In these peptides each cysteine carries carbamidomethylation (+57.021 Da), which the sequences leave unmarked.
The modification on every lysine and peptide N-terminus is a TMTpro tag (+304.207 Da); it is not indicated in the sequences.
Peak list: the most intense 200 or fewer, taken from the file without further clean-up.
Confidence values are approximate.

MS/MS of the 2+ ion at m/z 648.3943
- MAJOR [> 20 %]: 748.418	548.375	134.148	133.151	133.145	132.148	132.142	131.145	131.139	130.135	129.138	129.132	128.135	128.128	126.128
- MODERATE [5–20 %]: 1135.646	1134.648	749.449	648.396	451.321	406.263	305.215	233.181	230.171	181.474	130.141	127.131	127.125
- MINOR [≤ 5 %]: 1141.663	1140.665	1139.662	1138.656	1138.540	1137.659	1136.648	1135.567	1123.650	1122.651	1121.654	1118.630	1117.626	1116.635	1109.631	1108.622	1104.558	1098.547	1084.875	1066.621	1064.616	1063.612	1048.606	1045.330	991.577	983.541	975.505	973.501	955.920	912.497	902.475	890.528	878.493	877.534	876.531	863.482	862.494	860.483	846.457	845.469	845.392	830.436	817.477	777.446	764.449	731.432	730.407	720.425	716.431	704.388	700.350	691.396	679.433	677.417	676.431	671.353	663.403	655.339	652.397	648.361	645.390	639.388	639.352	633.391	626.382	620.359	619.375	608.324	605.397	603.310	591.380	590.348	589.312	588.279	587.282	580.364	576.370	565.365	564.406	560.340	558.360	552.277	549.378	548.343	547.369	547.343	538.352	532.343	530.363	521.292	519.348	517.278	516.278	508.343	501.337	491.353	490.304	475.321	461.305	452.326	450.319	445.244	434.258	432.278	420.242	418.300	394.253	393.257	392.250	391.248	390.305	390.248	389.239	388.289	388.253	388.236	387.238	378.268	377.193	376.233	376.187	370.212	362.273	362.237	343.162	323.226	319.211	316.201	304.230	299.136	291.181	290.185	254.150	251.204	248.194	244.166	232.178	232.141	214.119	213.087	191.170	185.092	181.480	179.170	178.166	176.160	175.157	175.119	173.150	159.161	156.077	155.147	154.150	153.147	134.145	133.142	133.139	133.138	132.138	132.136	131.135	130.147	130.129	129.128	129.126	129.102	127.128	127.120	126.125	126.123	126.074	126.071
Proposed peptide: TLGGDPK
Match probability: 99%
Modified residues: only the fixed ones
Share of listed intensity explained: 79%
Cleavages seen: 6 of 6
Organism: Mus musculus
Precursor neutral mass: 1294.774 Da
Residues whose order the peaks leave open: none
Annotated peaks: reporter ion = 126.12 | reporter ion = 126.13 | reporter ion = 126.13 | reporter ion = 127.12 | reporter ion = 127.13 | reporter ion = 127.13 | reporter ion = 127.13 | reporter ion = 128.13 | reporter ion = 128.14 | reporter ion = 129.13 | reporter ion = 129.13 | reporter ion = 129.13 | reporter ion = 129.14 | reporter ion = 130.13 | reporter ion = 130.14 | reporter ion = 130.14 | reporter ion = 130.15 | reporter ion = 131.14 | reporter ion = 131.14 | reporter ion = 131.15 | reporter ion = 132.14 | reporter ion = 132.14 | reporter ion = 132.14 | reporter ion = 132.15 | reporter ion = 133.14 | reporter ion = 133.14 | reporter ion = 133.14 | reporter ion = 133.15 | reporter ion = 133.15 | reporter ion = 134.15 | reporter ion = 134.15 | internal-DP-CO = 185.09 | internal-DP = 213.09 | whole tag = 305.22 | internal-LGGD = 343.16 | a(1) = 378.27 | b(1) = 406.26 | y(1) = 451.32 | y(1)+i = 452.33 | a(2) = 491.35 | b(2)-H2O = 501.34 | b(2) = 519.35 | y(2)-H2O = 530.36 | y(2) = 548.38 | y(2)+i = 549.38 | b(3)-H2O = 558.36 | b(3) = 576.37 | a(4) = 605.40 | b(4) = 633.39 | p-H2O(2+) = 639.39 | y(3)-H2O = 645.39 | p(2+) = 648.40 | y(3) = 663.40 | y(4) = 720.43 | b(5)-H2O = 730.41 | b(5) = 748.42 | y(5) = 777.45 | a(6) = 817.48 | b(6) = 845.47 | y(6) = 890.53

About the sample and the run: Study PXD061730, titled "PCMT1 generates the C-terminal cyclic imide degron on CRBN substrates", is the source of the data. The study covers Homo sapiens and Mus musculus. Sample conditions: run type: fraction series; material: hippocampus; tmt channels: wild type and Crbn knockout mice (4 each); fraction: 7. Digested with trypsin. Measured on Orbitrap Eclipse (HCD).